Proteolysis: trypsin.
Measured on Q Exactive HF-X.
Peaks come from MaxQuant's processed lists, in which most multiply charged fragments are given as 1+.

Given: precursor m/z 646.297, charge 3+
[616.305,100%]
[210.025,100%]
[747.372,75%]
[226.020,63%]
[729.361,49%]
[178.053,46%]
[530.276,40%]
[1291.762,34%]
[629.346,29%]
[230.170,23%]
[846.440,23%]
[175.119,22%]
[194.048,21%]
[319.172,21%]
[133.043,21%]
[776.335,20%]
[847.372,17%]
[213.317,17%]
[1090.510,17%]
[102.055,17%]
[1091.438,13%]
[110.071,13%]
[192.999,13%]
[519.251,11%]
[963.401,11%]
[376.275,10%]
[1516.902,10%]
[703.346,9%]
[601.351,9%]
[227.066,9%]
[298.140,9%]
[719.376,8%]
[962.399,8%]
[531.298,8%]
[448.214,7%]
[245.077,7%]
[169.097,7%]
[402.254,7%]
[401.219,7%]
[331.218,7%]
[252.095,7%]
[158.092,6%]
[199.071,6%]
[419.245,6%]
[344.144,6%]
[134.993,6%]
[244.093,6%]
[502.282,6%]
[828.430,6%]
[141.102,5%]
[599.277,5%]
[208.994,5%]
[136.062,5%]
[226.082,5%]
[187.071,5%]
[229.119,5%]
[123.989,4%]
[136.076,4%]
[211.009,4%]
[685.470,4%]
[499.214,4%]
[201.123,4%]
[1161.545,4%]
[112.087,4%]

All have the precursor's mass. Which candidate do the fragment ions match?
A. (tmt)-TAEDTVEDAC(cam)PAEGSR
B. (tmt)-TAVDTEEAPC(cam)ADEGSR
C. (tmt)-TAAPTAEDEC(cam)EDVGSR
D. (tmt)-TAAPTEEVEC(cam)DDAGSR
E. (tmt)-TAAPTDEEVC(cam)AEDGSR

(A)
b and y ion matches: 16 for A, 8 for B, 4 for C, 4 for D and 4 for E.

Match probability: 0.99
Assigned peaks:
616.305	y6
747.372	b5
729.361	b5-H2O
230.170	cleaved tag
846.440	b6
175.119	y1
319.172	y3
133.043	imm. C(cam)
776.335	y7
847.372	y8
1090.510	b8
102.055	imm. E
1091.438	y10
519.251	y5
227.066	internal ED-H2O
298.140	internal PAE
719.376	a5
962.399	y9
531.298	b3
448.214	y4
245.077	internal ED
169.097	internal PA
402.254	b2
331.218	b1
158.092	y1-NH3
344.144	internal VED
828.430	b6-H2O
141.102	internal PA-CO
599.277	y6-NH3
187.071	internal DA
229.119	internal VE
201.123	internal TV
1161.545	b9
112.087	imm. R-NH3